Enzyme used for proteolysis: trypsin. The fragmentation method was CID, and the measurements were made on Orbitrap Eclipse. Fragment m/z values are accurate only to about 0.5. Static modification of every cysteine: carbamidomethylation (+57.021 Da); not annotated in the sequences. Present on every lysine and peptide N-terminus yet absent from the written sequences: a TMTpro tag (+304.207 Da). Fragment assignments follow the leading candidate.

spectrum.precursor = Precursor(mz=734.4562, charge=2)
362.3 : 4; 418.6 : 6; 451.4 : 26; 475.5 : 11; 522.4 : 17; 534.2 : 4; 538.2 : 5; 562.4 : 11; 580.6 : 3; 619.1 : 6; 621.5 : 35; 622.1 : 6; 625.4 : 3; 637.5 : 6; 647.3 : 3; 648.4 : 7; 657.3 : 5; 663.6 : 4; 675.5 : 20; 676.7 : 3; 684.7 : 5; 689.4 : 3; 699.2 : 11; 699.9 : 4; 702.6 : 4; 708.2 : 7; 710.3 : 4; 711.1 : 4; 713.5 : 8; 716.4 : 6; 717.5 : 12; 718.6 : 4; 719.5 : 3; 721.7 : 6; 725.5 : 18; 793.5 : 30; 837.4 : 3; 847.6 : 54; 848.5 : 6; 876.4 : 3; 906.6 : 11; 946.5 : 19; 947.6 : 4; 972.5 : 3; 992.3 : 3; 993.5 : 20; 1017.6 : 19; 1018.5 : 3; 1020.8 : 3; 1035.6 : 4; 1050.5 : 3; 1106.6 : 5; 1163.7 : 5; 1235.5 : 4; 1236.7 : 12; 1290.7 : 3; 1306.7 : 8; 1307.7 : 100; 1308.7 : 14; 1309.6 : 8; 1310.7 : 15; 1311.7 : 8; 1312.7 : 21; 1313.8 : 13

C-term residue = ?
It is lysine (K).

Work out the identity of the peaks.
y_1 +K	451.4
y_2 +A	522.4
y_3 +V	621.5
y_5 +GD	793.5
y_6 +I	906.6
y_7 +S	993.5
b_1 +G	362.3
b_2 +L	475.5
b_3 +S	562.4
b_4 +I	675.5
b_6 +GD	847.6
b_7 +V	946.5
b_8 +A	1017.6
precursor-H2O²⁺	725.5
b_4 13C	676.7
b_6 13C	848.5
b_7 13C	947.6
b_8 13C	1018.5

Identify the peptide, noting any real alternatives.
GLSIGDVAK, 85%; else GISIGDVAK, 15%
These differ only by I and L, which have the same mass.

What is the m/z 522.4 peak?
Peak m/z 522.4 -> y_2: the last 2 residues (AK), charge 1+.

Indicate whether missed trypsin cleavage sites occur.
No missed sites.

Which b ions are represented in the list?
b1, b2, b3, b4, b6, b7 and b8.

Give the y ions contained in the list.
y1, y2, y3, y5, y6 and y7.